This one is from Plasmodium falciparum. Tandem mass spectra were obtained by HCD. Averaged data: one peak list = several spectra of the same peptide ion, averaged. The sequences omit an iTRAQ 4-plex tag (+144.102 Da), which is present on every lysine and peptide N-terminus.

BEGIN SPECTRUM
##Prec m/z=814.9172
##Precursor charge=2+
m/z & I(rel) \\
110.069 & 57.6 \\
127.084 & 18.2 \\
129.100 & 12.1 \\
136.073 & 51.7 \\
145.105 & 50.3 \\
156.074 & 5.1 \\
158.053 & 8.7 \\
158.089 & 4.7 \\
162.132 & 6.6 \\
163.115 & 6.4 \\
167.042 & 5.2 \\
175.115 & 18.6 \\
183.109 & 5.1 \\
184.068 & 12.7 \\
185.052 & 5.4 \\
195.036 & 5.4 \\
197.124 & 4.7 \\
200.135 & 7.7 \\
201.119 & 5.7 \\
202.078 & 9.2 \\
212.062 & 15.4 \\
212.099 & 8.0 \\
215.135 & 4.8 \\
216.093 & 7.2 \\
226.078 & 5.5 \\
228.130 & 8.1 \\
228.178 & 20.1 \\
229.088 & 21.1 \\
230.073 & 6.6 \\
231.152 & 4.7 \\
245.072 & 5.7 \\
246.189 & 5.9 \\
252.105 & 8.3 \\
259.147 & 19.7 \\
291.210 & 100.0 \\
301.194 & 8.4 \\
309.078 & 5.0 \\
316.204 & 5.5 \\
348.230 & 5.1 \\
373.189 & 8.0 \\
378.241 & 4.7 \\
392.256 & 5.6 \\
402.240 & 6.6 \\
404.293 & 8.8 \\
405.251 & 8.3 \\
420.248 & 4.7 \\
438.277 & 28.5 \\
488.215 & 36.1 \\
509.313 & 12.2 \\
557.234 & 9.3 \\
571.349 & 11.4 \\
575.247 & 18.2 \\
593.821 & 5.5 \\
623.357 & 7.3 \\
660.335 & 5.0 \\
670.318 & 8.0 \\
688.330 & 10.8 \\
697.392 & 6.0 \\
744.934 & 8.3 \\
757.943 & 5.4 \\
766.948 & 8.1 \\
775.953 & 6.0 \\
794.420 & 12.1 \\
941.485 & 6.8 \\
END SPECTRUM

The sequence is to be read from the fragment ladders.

Charge 2+ and m/z 814.9172 put the neutral mass of the precursor at 1627.820 Da.

y fragments, read from the C-terminus, starting with one water and one proton (19.018):
y1 291.210: +272.192 = K(+144.10)
y2 438.277: +147.067 = F
y3 509.313: +71.036 = A
y4 623.357: +114.044 = N
y6 794.420: +171.063 = possibly G + N
y7 941.485: +147.065 = F
Last y ion to MH+: 687.34 = a stretch that the mass alone does not identify

Reading from the N-terminal end, the b series starts at a proton (1.007):
b1 259.147: +258.140 = N with the terminal +144.10
b2 373.189: +114.042 = N
b3 488.215: +115.026 = D
b4 575.247: +87.032 = S
b5 688.330: +113.083 = L/I

Combined: NNDSLF<gap 171.063>NAFK. These steps give only the mass of each gap. Leu and Ile weigh the same, so both are written L.

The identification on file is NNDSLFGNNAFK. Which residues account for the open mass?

GN weighs 171.064, for the gap of 171.063.
The whole peptide comes to 1627.820 Da, against 1627.820 measured.

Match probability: 99%
Ions assigned: 291.21 (y1); 145.11 (tag ion); 488.22 (b3); 438.28 (y2); 259.15 (b1); 575.25 (b4); 509.31 (y3); 794.42 (y6); 688.33 (b5); 557.23 (b4-H2O); 670.32 (b5-H2O); 373.19 (b2); 623.36 (y4); 941.49 (y7); 660.34 (a5); 231.15 (a1)